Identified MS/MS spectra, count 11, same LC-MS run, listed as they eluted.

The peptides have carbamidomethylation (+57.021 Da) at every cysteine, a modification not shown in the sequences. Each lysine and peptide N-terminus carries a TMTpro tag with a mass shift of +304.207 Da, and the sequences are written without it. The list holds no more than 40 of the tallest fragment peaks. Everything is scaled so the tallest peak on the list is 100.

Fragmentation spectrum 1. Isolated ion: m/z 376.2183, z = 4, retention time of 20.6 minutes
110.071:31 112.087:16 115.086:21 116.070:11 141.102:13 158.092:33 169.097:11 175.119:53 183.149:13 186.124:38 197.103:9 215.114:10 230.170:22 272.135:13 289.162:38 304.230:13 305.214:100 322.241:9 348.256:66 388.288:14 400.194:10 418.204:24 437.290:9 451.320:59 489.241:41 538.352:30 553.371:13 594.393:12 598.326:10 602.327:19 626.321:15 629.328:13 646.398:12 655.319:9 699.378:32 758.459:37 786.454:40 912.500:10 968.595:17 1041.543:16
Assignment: REGRPLAEGGR (99%)
Calculated mass: 1500.8446 Da
Mass error: -0.3 ppm
Explained intensity: 47%
Organism: Mus musculus
Neutral mass: 1500.844 Da
Fragment assignments:
305.214 whole tag
175.119 y(1)
489.241 y(5)
786.454 b(4)-NH3
289.162 y(3)
158.092 y(1)-NH3
699.378 y(7)
418.204 y(4)
602.327 y(6)
112.087 immonium R-NH3
1041.543 y(10)
272.135 y(3)-NH3
912.500 y(9)
400.194 y(4)-H2O
215.114 y(2)-NH3

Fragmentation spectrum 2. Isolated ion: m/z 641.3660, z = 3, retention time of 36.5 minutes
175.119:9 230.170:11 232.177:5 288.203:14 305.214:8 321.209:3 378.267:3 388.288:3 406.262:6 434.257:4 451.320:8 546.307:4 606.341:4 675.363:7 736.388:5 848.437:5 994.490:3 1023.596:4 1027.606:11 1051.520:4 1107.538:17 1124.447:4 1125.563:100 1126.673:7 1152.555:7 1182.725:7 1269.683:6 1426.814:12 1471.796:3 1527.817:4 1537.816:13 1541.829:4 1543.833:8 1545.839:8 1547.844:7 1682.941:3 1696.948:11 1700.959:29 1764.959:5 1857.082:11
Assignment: TM[Oxidation]ADGNEKK (90%)
Calculated mass: 1921.0760 Da
Mass error: +0.1 ppm
Explained intensity: 10%
Organism: Mus musculus
Neutral mass: 1921.076 Da
Fragment assignments:
451.320 y(1)
305.214 whole tag
675.363 b(4)-CH4SO
406.262 b(1)
736.388 b(8)++
1471.796 b(8)
378.267 a(1)

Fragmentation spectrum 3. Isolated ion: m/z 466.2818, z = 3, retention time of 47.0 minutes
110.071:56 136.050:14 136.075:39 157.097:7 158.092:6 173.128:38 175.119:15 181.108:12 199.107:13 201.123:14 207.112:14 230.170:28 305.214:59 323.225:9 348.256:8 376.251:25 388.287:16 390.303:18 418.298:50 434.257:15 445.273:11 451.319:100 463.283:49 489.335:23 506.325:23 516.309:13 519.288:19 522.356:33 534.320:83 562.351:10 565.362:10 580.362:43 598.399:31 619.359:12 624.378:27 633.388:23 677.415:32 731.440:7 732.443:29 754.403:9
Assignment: ASAVSPEK (99%)
Calculated mass: 1395.8219 Da
Mass error: +1.2 ppm
Explained intensity: 46%
Organism: Mus musculus
Neutral mass: 1395.824 Da
Fragment assignments:
451.319 y(1)
534.320 b(3)
305.214 whole tag
463.283 b(2)
580.362 y(2)
677.415 y(3)
376.251 b(1)
506.325 a(3)
633.388 b(4)
516.309 b(3)-H2O
445.273 b(2)-H2O
562.351 y(2)-H2O
348.256 a(1)

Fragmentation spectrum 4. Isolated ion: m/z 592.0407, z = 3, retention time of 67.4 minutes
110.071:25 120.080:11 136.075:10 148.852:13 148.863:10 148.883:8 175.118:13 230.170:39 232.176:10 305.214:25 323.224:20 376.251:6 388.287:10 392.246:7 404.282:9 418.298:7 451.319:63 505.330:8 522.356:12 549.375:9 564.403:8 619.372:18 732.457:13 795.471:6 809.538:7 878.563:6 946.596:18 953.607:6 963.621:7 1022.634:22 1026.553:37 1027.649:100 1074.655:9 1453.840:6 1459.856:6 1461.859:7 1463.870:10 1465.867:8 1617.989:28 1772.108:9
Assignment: KEICIAK (90%)
Calculated mass: 1773.1004 Da
Mass error: -0.1 ppm
Explained intensity: 18%
Organism: Mus musculus
Neutral mass: 1773.100 Da
Fragment assignments:
451.319 y(1)
305.214 whole tag
522.356 y(2)
505.330 y(2)-NH3
795.471 y(4)

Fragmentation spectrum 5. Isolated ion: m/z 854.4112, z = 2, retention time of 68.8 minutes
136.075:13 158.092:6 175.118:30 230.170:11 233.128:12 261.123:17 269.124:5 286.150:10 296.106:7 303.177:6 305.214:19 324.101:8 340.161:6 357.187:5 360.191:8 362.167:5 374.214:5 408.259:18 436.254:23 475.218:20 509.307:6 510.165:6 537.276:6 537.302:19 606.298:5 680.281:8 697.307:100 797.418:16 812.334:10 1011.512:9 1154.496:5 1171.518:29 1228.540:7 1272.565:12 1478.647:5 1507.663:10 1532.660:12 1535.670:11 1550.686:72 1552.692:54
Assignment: MTPYVDCYAQR (99%)
Calculated mass: 1706.8081 Da
Mass error: -0.1 ppm
Explained intensity: 69%
Organism: Mus musculus
Neutral mass: 1706.808 Da
Fragment assignments:
697.307 y(5)
175.118 y(1)
1171.518 y(9)
436.254 b(1)
475.218 int. PYVD
537.302 b(2)
305.214 whole tag
408.259 a(1)
261.123 int. PY
797.418 b(4)
136.075 immonium Y
1272.565 y(10)
233.128 int. PY-CO
812.334 y(6)
286.150 y(2)-NH3
1011.512 b(6)
680.281 y(5)-NH3
360.191 int. PYV
324.101 int. CY
296.106 int. CY-CO
537.276 y(4)
509.307 a(2)
510.165 int. DCYA
303.177 y(2)
158.092 y(1)-NH3
357.187 y(3)-NH3
362.167 int. TPY
1154.496 y(9)-NH3
374.214 y(3)

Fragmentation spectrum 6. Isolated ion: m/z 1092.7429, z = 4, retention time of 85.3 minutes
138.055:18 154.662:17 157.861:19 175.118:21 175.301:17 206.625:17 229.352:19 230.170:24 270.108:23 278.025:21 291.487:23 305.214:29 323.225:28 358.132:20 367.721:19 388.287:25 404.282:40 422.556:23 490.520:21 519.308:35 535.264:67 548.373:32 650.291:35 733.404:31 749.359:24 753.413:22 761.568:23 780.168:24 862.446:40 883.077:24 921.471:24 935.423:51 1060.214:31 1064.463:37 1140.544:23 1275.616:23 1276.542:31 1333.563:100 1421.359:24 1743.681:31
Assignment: VDVDEYDENKFVDEEDGGDGQAGPDEGEVDSCLR (90%)
Calculated mass: 4366.9429 Da
Mass error: -0.1 ppm
Explained intensity: 51%
Organism: Mus musculus
Neutral mass: 4366.942 Da
Fragment assignments:
1333.563 y(12)
535.264 y(4)
935.423 y(8)
862.446 b(5)
404.282 b(1)
1064.463 y(9)
519.308 b(2)
650.291 y(5)
733.404 b(4)
1276.542 y(11)
305.214 whole tag
749.359 y(6)
1140.544 b(7)
270.108 int. GPD
175.118 y(1)

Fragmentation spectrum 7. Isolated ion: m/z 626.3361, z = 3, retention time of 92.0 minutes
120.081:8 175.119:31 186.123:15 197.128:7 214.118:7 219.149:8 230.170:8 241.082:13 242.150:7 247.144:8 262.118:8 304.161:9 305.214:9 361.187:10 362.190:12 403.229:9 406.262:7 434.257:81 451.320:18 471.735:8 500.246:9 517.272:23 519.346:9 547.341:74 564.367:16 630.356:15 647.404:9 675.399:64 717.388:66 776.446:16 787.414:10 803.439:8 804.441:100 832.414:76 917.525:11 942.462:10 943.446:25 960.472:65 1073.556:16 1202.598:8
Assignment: ELQELQDSLNVER (99%)
Calculated mass: 1875.9863 Da
Mass error: +0.1 ppm
Explained intensity: 86%
Organism: Mus musculus
Neutral mass: 1875.986 Da
Fragment assignments:
804.441 b(4)
434.257 b(1)
832.414 y(7)
547.341 b(2)
717.388 y(6)
960.472 y(8)
675.399 b(3)
175.119 y(1)
943.446 y(8)-NH3
517.272 y(4)
776.446 a(4)
1073.556 y(9)
630.356 y(5)
186.123 int. NV-CO
917.525 b(5)
942.462 y(8)-H2O
787.414 b(4)-NH3
647.404 a(3)
304.161 y(2)
305.214 whole tag
500.246 y(4)-NH3
519.346 a(2)
403.229 y(3)
471.735 y(8)-H2O++
1202.598 y(10)
242.150 int. LQ
406.262 a(1)
214.118 int. NV

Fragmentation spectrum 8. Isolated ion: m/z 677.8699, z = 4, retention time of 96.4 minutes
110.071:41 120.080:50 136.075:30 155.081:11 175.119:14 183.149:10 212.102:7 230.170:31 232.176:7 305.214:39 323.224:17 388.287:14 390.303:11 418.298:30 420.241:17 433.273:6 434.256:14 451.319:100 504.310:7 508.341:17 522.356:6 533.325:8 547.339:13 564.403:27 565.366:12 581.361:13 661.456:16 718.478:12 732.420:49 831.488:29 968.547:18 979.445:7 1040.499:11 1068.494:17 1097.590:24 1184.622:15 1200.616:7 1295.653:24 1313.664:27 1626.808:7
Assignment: GAALDVHESEPFSFAQGPLK (99%)
Calculated mass: 2707.4467 Da
Mass error: +1.4 ppm
Explained intensity: 62%
Organism: Mus musculus
Neutral mass: 2707.450 Da
Fragment assignments:
451.319 y(1)
120.080 immonium F
732.420 b(5)
110.071 immonium H
305.214 whole tag
831.488 b(6)
1313.664 b(10)
564.403 y(2)
1097.590 b(8)
1295.653 b(10)-H2O
968.547 b(7)
661.456 y(3)
1184.622 b(9)
718.478 y(4)
155.081 int. GP
504.310 b(3)
1626.808 b(13)-H2O
433.273 b(2)

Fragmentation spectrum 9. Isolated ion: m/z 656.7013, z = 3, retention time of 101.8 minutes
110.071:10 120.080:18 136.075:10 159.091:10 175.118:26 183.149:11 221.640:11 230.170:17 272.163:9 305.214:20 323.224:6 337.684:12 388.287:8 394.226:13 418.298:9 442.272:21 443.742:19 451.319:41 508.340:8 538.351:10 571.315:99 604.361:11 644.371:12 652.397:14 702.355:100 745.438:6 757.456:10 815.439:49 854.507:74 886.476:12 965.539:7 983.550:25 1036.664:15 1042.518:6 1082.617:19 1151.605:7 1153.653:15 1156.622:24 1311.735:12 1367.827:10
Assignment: HEMLAVEPINELLR (99%)
Calculated mass: 1967.0835 Da
Mass error: -0.7 ppm
Explained intensity: 65%
Organism: Mus musculus
Neutral mass: 1967.082 Da
Fragment assignments:
702.355 b(3)
571.315 b(2)
854.507 y(7)
815.439 b(4)
175.118 y(1)
983.550 y(8)
442.272 b(1)
305.214 whole tag
1082.617 y(9)
443.742 b(5)++
1153.653 y(10)
886.476 b(5)
644.371 y(5)
221.640 b(1)++
757.456 y(6)
110.071 immonium H
965.539 y(8)-H2O

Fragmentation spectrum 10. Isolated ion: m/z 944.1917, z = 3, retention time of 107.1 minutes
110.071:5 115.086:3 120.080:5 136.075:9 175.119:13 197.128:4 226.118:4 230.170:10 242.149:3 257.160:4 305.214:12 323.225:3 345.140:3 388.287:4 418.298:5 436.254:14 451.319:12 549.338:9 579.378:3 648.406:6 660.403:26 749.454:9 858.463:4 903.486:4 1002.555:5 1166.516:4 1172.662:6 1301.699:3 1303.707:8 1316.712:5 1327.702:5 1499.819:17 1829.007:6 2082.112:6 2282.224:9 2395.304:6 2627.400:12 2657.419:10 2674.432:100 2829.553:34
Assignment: MIVTPQSNRPVMGIVQDTLTAVR (99%)
Calculated mass: 2829.5529 Da
Mass error: +0.1 ppm
Explained intensity: 41%
Organism: Mus musculus
Neutral mass: 2829.553 Da
Fragment assignments:
660.403 y(6)
1499.819 y(14)
436.254 b(1)
175.119 y(1)
305.214 whole tag
749.454 b(4)
549.338 b(2)
2282.224 y(21)
1303.707 y(12)
1829.007 b(14)
2082.112 y(19)
2395.304 y(22)
1172.662 y(11)
648.406 b(3)
1002.555 y(9)
903.486 y(8)
858.463 b(13)++
257.160 y(2)-NH3
345.140 int. QDT

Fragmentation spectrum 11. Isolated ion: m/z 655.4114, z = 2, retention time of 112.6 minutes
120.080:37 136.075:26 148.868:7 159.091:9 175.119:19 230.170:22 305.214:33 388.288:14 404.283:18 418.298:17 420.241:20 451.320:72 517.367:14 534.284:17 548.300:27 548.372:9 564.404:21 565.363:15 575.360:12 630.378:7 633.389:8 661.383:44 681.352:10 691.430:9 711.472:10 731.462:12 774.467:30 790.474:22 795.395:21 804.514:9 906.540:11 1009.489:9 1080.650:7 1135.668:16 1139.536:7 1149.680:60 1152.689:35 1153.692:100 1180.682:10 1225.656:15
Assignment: VISSILAFR (90%)
Calculated mass: 1308.8090 Da
Mass error: -0.6 ppm
Explained intensity: 17%
Organism: Mus musculus
Neutral mass: 1308.808 Da
Fragment assignments:
120.080 immonium F
305.214 whole tag
175.119 y(1)
404.283 b(1)
517.367 b(2)
906.540 y(8)
691.430 b(4)
804.514 b(5)
Likely interfering peptide: DNFNVDEIFLK, 3+, precursor 654.70. Ions: y(1) 451.320, b(2) 534.284, y(2) 564.404, b(3) 681.352, y(3) 711.472, b(4) 795.395, b(6) 1009.489

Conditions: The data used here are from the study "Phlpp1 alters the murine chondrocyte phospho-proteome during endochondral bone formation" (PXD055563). Organism(s): Mus musculus. The sample: material: chondrocytes; extract: total protein (unenriched); fraction: 04. Enzyme: trypsin. The spectra were recorded on Orbitrap Fusion Lumos.